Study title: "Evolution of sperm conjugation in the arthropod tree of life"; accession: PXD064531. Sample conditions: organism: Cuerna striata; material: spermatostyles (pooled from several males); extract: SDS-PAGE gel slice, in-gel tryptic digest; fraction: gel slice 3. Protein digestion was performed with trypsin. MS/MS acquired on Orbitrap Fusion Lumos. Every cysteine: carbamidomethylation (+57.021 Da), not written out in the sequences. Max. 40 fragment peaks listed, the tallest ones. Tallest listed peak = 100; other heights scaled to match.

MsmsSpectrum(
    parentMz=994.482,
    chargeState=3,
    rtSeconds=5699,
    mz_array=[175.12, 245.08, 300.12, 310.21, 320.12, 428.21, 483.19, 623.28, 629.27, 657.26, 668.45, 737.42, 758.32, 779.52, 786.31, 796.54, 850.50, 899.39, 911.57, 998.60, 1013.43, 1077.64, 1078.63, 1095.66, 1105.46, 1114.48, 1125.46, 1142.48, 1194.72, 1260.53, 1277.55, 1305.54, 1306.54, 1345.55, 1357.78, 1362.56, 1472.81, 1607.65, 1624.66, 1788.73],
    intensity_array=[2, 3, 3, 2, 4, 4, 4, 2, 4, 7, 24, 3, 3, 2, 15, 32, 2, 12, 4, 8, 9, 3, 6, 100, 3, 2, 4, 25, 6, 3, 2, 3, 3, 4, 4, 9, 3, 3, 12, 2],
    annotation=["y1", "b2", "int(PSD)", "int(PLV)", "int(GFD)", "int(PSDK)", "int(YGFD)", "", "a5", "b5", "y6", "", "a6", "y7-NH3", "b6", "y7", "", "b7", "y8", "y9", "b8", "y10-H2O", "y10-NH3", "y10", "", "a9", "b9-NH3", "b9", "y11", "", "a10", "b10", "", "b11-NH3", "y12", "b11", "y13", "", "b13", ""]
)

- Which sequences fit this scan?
  DEFQHELNEYGFDYVPSDKPLVLAR - 99%